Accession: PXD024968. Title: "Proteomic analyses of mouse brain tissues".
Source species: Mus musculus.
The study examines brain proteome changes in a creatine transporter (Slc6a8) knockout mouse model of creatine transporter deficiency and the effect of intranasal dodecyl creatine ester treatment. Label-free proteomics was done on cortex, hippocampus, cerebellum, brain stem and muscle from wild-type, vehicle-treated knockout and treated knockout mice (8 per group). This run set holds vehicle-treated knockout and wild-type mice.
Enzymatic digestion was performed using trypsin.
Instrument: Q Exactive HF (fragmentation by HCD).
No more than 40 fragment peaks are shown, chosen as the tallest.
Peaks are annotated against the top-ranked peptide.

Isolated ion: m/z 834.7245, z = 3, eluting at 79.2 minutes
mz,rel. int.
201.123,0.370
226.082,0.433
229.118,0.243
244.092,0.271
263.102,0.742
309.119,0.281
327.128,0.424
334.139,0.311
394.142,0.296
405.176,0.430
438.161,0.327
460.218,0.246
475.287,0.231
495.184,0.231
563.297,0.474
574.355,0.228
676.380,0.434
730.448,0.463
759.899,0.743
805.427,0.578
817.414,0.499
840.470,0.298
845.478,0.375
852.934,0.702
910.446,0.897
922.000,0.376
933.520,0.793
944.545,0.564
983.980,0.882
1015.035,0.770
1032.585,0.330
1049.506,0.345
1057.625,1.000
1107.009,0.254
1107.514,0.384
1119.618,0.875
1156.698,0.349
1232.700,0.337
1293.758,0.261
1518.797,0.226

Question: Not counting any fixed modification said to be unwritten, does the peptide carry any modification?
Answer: None to report.

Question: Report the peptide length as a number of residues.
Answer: The peptide is 24 residues long.

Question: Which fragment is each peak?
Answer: y5 563.30; y6 +L 676.38; y7 +E 805.43; y8 +K 933.52; y9 +V 1032.59; y10 +S 1119.62; y11 +I 1232.70; y15 1518.80; y15^2 759.90; y16^2 +D 817.41; y17^2 +A 852.93; y18^2 +D 910.45; y19^2 +F 983.98; y20^2 +M 1049.51; y21^2 +D 1107.01; b4 405.18; IS internal 201.12; DI internal 229.12; ADG internal 244.09; FD internal 263.10; AFD internal 334.14; FDM internal 394.14; y21^2 iso1 1107.51

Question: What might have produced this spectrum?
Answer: {"AAFDMFDADGGGDISVKELGTVMR": "99%"}

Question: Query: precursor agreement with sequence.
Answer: The theoretical value, m/z 834.7262, yields a relative error of -2.0 ppm.

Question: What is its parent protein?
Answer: Troponin C, skeletal muscle (Tnnc2, P20801), residues 22 to 45.

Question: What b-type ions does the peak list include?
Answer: b4.

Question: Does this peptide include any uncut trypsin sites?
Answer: After K17; 1 in total.